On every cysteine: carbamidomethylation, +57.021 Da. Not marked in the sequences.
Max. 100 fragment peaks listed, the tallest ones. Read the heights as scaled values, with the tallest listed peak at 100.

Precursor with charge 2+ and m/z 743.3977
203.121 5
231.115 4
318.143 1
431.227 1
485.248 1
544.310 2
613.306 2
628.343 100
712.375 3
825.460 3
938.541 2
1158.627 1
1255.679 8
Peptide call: MVPGYLLVQYFR
Conf.: almost certain, 99%
Runners-up: -
PTMs: none
Chemical formula: C72H108N16O16S
Monoisotopic mass: 1484.7850 Da
Mass error: -2.8 ppm
Backbone bonds with an ion: 7 of 11
Neutral mass: 1484.781 Da
Fragment assignments:
485.248: y3
613.306: y4
712.375: y5
825.460: y6
938.541: y7
1158.627: y9
1255.679: y10
628.343: y10^2+
231.115: b2
203.121: a2
318.143: internal PGY
431.227: internal PGYL
544.310: internal PGYLL

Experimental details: The sample: run type: standard. The method of fragmentation was HCD. No biological sample was used; the peptides were synthesised.